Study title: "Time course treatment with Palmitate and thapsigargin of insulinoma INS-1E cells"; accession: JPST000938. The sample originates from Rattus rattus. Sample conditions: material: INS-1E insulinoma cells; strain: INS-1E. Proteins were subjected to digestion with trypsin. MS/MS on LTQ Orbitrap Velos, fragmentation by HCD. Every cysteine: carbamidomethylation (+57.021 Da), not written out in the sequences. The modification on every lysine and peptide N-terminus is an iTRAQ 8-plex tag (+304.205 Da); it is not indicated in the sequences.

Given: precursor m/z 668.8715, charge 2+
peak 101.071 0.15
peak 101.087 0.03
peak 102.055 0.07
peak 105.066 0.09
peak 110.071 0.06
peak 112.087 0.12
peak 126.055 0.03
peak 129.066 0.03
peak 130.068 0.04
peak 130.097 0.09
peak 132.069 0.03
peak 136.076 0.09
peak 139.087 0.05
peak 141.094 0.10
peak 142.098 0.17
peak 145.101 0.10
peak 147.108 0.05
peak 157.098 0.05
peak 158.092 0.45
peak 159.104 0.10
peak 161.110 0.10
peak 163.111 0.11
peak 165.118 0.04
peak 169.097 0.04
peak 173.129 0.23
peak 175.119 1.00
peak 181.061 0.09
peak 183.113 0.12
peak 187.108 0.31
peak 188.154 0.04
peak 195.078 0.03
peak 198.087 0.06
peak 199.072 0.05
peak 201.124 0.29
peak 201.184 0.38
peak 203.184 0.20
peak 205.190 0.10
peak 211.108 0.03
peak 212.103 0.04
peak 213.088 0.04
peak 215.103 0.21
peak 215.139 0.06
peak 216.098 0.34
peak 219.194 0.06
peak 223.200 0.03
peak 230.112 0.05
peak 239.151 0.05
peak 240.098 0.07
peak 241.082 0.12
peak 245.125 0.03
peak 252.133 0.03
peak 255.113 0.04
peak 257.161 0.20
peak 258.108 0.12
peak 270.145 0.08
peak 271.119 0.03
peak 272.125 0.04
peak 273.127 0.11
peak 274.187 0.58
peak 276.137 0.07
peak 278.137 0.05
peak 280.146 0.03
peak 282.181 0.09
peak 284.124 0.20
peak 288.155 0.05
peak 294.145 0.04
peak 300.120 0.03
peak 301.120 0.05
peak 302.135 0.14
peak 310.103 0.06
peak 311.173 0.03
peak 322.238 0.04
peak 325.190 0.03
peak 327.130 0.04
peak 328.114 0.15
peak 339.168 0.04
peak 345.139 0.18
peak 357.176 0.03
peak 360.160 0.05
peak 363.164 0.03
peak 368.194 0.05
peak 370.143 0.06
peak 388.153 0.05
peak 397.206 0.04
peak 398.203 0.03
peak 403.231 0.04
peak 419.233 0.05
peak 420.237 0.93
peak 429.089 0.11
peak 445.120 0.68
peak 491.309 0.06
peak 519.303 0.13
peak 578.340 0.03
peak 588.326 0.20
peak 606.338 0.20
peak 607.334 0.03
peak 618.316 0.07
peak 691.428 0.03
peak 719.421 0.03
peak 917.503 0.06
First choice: DVSLSQEVR, probability 0.99
Modified residues: only the fixed ones; Formula: C49[13C]7H97N16[15N]O20; Error: -1.2 ppm; Bond coverage: 7 of 8; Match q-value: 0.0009; Order not shown by the fragments: S5-Q6
Interpreted peaks:
m/z 175.119: y1+
m/z 274.187: y2+
m/z 403.231: y3+
m/z 618.316: y5+
m/z 917.503: y8+
m/z 420.237: b1+
m/z 519.303: b2+
m/z 606.338: b3+
m/z 719.421: b4+
m/z 158.092: y1-NH3+
m/z 257.161: y2-NH3+
m/z 588.326: b3-H2O+
m/z 491.309: a2+
m/z 578.340: a3+
m/z 691.428: a4+
m/z 270.145: SLS-H2O internal
m/z 288.155: SLS internal
m/z 327.130: SQE-H2O internal
m/z 339.168: QEV-H2O internal
m/z 345.139: SQE internal
m/z 357.176: QEV internal
m/z 101.071: Q immonium
m/z 102.055: E immonium
m/z 112.087: R-NH3 immonium
m/z 607.334: b3+ M+1